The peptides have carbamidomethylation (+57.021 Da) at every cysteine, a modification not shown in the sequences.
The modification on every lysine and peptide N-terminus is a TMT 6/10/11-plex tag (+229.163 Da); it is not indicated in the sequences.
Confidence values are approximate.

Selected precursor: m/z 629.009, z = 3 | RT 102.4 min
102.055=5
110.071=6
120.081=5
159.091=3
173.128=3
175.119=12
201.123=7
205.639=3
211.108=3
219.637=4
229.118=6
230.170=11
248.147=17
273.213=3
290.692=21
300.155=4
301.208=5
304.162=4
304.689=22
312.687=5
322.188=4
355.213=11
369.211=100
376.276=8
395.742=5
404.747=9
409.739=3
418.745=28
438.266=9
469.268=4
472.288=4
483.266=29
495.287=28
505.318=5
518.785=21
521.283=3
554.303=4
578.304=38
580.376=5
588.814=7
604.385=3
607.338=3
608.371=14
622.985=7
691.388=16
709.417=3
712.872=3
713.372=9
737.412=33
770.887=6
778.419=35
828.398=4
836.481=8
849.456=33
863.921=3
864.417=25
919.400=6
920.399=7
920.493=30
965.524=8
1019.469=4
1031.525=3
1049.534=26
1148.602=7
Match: AHGLEVEAASLGQAFR
Posterior probability: 99%
Mods: only the fixed ones | Calculated mass: 1884.0057 Da | Backbone bonds with an ion: 14 of 15 | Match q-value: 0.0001 | Protein match: Haloacid dehalogenase-like hydrolase domain-containing protein 3 (HDHD3, A0ABI7XXH0) | Residues: 35-50 | Species: Felis catus | Precursor neutral mass: 1884.005 Da
Identified fragments:
m/z 369.211: b5²⁺
m/z 578.304: y5
m/z 778.419: y7
m/z 849.456: y8
m/z 737.412: b5
m/z 920.493: y9
m/z 483.266: b7²⁺
m/z 418.745: b6²⁺
m/z 495.287: b3
m/z 1049.534: y10
m/z 304.689: b4²⁺
m/z 518.785: b8²⁺
m/z 248.147: b3²⁺
m/z 691.388: y6
m/z 608.371: b4
m/z 175.119: y1
m/z 230.170: cleaved tag
m/z 438.266: b2
m/z 836.481: b6
m/z 965.524: b7
m/z 588.814: b10-H2O²⁺
m/z 1148.602: y11
m/z 201.123: internal-SL
m/z 229.118: internal-EV
m/z 110.071: imm(H)
m/z 120.081: imm(F)
m/z 301.208: b1
m/z 102.055: imm(E)
m/z 580.376: a4
m/z 219.637: b2²⁺
m/z 300.155: internal-GLE
m/z 554.303: b9²⁺
m/z 322.188: y2
m/z 173.128: internal-SL-CO
m/z 1031.525: y10-H2O
m/z 211.108: internal-EV-H2O
m/z 273.213: a1
m/z 521.283: y4
m/z 709.417: a5
m/z 409.739: b6-H2O²⁺

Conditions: The sample under study is from Felis catus. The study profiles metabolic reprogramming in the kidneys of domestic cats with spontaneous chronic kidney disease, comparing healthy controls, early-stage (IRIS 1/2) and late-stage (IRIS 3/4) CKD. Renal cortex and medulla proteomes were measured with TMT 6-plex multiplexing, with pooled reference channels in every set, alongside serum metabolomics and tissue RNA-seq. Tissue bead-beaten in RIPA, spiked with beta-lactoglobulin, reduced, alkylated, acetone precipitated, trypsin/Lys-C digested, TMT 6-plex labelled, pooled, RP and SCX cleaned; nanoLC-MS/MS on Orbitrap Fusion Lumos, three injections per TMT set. Protein cleavage by trypsin. The instrument used was Orbitrap Fusion Lumos.